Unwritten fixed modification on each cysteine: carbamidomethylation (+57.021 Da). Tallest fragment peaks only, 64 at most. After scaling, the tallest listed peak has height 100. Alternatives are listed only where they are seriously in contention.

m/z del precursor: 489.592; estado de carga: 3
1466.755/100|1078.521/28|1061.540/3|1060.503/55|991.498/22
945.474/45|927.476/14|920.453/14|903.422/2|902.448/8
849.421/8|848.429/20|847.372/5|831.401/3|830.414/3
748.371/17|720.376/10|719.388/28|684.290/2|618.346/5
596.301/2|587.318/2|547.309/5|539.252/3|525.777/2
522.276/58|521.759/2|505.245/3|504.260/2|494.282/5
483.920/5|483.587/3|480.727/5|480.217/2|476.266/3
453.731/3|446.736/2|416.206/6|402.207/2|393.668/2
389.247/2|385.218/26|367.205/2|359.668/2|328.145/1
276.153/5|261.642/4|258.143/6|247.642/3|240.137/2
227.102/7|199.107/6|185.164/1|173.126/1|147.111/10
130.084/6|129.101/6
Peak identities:
  147.111 y1 +K
  276.153 y2 +E
  389.247 y3 +I
  476.266 y4 +S
  547.309 y5 +A
  618.346 y6 +A
  719.388 y7 +T
  848.429 y8 +E
  945.474 y9 +P
  385.218 b3 +RID
  522.276 b4 +H
  261.642 b4++
  748.371 b6 +PE
  849.421 b7 +T
  920.453 b8 +A
  991.498 b9 +A
  1078.521 b10 +S
  596.301 b11++ +I
  129.101 y1-H2O
  130.084 y1-NH3
  258.143 y2-H2O
  830.414 y8-H2O
  927.476 y9-H2O
  367.205 b3-H2O
  504.260 b4-H2O
  505.245 b4-NH3
  831.401 b7-H2O
  416.206 b7-H2O++
  902.448 b8-H2O
  903.422 b8-NH3
  1060.503 b10-H2O
  494.282 a4
  720.376 a6
  483.587 parent-H2O+++
  483.920 parent-NH3+++
  1466.755 parent
  199.107 int. PE-CO
  227.102 int. PE
Match: RIDHPETAASIEK
ID confidence: high, 99%
Theoretical neutral mass: 1465.7525 Da
Explained intensity: 92%
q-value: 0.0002
Measured neutral mass: 1465.754 Da

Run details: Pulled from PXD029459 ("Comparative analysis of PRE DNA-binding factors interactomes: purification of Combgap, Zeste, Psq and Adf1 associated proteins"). The sample was obtained from Drosophila melanogaster. Recorded for this sample: strain: S2 cells; material: nuclear extract; extract: immunoprecipitation eluate. The peptides come from proteins digested with trypsin. Which instrument? Orbitrap Fusion Lumos.